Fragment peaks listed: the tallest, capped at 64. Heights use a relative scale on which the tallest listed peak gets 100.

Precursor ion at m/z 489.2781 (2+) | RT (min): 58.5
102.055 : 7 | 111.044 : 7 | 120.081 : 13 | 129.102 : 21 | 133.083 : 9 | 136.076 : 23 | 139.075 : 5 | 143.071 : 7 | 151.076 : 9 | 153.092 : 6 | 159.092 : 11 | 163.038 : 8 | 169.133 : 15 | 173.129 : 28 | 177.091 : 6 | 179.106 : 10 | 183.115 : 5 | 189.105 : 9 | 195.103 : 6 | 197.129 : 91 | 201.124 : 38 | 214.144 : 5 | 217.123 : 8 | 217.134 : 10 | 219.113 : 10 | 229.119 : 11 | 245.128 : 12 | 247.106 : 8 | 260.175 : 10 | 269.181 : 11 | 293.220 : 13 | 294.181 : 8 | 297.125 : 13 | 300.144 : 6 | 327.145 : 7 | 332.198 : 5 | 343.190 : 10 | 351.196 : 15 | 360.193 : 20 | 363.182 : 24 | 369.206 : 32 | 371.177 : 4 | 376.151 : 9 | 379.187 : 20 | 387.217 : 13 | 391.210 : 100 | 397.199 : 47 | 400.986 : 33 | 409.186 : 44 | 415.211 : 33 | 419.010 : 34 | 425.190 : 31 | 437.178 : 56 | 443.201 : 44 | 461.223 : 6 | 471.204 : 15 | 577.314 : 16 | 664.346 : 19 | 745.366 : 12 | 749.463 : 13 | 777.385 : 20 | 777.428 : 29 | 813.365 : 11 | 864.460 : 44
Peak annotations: y2 (294.181), y4 (577.314), y5 (664.346), y6 (777.428), y7 (864.460), b2 (201.124), y1-H2O (129.102), b2-H2O (183.115), a2 (173.129), imm. F (120.081), imm. W (159.092)
Shortlist:
1. LSLSWPFK (0.98)
Chemical formula: C49H72N10O11 | Calculated mass: 976.5382 Da | Error: +3.5 ppm | Backbone bonds with an ion: 5 of 7 | Order not fixed by the main ion series: W5-P6, F7-K8

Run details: The protease here was trypsin.